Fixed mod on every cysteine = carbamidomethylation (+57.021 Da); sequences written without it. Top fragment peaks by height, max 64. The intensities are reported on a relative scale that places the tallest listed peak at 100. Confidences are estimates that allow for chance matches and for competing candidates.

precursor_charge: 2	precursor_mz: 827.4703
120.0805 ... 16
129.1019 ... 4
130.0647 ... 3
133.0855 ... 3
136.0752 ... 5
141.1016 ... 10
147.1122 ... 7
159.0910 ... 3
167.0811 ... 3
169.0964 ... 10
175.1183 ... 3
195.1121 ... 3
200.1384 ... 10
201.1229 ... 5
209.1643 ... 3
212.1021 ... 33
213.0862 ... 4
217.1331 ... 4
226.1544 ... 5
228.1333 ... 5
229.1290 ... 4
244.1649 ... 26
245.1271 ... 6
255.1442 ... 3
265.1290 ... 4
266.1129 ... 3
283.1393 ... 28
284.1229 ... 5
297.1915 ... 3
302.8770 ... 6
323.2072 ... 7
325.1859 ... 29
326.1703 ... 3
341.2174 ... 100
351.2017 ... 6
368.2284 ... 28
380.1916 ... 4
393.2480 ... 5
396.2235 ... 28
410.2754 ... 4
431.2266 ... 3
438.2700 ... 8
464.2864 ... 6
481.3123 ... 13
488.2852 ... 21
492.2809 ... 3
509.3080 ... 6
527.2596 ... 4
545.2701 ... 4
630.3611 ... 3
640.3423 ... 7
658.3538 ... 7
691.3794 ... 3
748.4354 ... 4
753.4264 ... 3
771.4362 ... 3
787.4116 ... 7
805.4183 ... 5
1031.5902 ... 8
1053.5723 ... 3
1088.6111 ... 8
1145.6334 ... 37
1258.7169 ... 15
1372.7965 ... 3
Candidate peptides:
- APNLLGGPSVFIFPPK (confident, 99%)
PTMs: none | Mass error: -1.8 ppm | Share of listed intensity explained: 80% | Backbone bonds with an ion: 12 of 15
Fragment annotation: 341.22 (y3); 1145.63 (y11); 212.10 (internal PN); 325.19 (internal PNL); 368.23 (a4); 283.14 (b3); 396.22 (b4); 244.16 (y2); 488.29 (y4); 120.08 (Imm-F); 1258.72 (y12); 481.31 (a5); 200.14 (internal NL-CO); 141.10 (a2); 169.10 (b2); 1088.61 (y10); 438.27 (internal PNLL); 1031.59 (y9); 323.21 (y3-H2O); 147.11 (y1); 509.31 (b5); 245.13 (internal FP); 228.13 (internal NL); 226.15 (y2-H2O); 265.13 (b3-H2O); 129.10 (y1-H2O); 748.44 (y6); 217.13 (internal FP-CO); 492.28 (b5-NH3); 255.14 (a3); 691.38 (internal PSVFIF); 266.11 (b3-NH3); 431.23 (internal PSVF); 1053.57 (b11); 195.11 (internal PP)

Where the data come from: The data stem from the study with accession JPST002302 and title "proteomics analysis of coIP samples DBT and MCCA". organism=Mus musculus. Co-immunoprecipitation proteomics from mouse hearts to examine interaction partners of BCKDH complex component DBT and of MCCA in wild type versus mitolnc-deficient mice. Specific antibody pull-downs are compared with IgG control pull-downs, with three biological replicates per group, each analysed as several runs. Conditions of this sample: genotype: wild type; treatment: anti-MCCA antibody pull-down. Proteins were digested with trypsin. Fragment spectra were generated by HCD and measured on Q Exactive.